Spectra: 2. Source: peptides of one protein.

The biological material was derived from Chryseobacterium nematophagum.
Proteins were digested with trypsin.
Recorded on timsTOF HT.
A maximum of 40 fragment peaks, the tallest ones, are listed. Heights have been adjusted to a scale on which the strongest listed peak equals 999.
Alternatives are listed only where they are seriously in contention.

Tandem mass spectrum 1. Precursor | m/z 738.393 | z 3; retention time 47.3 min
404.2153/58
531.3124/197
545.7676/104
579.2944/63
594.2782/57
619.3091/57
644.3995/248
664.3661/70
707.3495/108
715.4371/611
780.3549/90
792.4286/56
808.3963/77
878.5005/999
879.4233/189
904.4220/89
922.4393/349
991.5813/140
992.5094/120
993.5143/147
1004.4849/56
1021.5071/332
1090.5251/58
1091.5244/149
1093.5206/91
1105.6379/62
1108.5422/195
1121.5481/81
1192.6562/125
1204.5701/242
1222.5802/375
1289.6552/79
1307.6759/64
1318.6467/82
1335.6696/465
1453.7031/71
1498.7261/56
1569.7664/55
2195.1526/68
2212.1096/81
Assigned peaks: 531.3124 y5, 644.3995 y6 +I, 715.4371 y7 +A, 878.5005 y8 +Y, 991.5813 y9 +I, 1105.6379 y10 +N, 1192.6562 y11 +S, 579.2944 b5, 707.3495 b6 +Q, 808.3963 b7 +T, 922.4393 b8 +N, 1021.5071 b9 +V, 1108.5422 b10 +S, 1222.5802 b11 +N, 1335.6696 b12 +I, 1498.7261 b13 +Y, 1569.7664 b14 +A, 904.4220 b8-H2O, 1004.4849 b9-NH3, 1090.5251 b10-H2O, 1091.5244 b10-NH3, 545.7676 b10-H2O^2+, 1204.5701 b11-H2O, 1318.6467 b12-NH3, 993.5143 a9, 1307.6759 a12
Candidate: VNDHLQTNVSNIYAIGDVIK, almost certain

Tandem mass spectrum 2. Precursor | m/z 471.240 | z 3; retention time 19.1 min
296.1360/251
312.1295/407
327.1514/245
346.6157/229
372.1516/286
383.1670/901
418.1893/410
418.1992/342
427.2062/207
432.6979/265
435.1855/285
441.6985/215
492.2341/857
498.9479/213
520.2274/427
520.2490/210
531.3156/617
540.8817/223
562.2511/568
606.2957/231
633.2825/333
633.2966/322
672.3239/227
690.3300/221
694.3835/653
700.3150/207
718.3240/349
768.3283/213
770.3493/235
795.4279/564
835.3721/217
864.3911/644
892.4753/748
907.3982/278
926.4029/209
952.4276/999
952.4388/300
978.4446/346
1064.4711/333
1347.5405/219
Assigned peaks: 531.3156 y5, 694.3835 y6 +Y, 795.4279 y7 +T, 892.4753 y8 +P, 312.1295 b3 +SSH, 383.1670 b4 +A, 520.2274 b5 +H, 718.3240 b7 +PT, 952.4276 b9 +YA, 633.2966 b12^2+ +EAI, 700.3150 b7-H2O, 492.2341 a5, 690.3300 a7, 296.1360 internal SHA, 435.1855 internal YAEA, 562.2511 internal PTYAE
Candidate: SSHAHPTYAEAIK, almost certain

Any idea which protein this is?
Dihydrolipoyl dehydrogenase (lpdA, A0A3M7TIV1).

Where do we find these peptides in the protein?
VNDHLQTNVSNIYAIGDVIK (297-316), SSHAHPTYAEAIK (441-453).

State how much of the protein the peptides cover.
Covered: 33 of 467 residues = 7%.